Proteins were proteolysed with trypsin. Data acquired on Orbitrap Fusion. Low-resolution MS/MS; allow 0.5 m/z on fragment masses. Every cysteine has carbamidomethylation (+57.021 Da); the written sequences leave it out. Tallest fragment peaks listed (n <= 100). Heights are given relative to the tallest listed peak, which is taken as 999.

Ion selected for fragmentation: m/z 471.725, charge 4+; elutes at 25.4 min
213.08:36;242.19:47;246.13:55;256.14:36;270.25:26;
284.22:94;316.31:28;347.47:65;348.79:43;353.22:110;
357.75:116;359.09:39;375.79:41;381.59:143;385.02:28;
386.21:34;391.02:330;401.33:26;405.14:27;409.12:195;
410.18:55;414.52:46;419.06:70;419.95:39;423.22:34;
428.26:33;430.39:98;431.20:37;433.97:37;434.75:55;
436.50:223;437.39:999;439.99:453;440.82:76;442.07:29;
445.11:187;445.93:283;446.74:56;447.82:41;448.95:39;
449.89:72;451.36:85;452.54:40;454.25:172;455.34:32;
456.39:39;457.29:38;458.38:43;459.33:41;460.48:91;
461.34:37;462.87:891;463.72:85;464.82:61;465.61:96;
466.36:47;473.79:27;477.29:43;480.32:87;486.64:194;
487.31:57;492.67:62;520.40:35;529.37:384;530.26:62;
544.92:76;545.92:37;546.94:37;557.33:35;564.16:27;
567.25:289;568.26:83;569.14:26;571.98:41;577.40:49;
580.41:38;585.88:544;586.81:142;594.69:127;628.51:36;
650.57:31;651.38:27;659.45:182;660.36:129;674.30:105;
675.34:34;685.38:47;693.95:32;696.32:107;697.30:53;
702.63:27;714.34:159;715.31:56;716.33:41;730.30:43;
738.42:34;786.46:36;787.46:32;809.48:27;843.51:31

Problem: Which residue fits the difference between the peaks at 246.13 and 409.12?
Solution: The residue mass of tyrosine (Y) is 163.06, which matches the gap of 162.99.

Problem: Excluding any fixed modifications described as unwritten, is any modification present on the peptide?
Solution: Yes. On the peptide: oxidation on M7.

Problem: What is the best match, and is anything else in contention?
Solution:
#1 KDHADTM(+15.99)NQLFSAYAR (near certain)

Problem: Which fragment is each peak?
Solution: [(246.13, "y2"), (284.22, "b5^2 or y5^2"), (353.22, "a3"), (357.75, "y6^2"), (391.02, "b10^3"), (409.12, "y3"), (410.18, "y3 iso1"), (439.99, "b11^3"), (465.61, "b8^2"), (480.32, "y4"), (529.37, "b9^2"), (567.25, "y5 or b5"), (585.88, "b10^2"), (659.45, "y11^2 or b11^2"), (696.32, "y6-18"), (714.34, "y6"), (715.31, "y6 iso1")]

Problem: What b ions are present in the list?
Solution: b8, b9, b10 and b11.

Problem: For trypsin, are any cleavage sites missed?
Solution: Missed cleavages: 1; C-terminal to K1.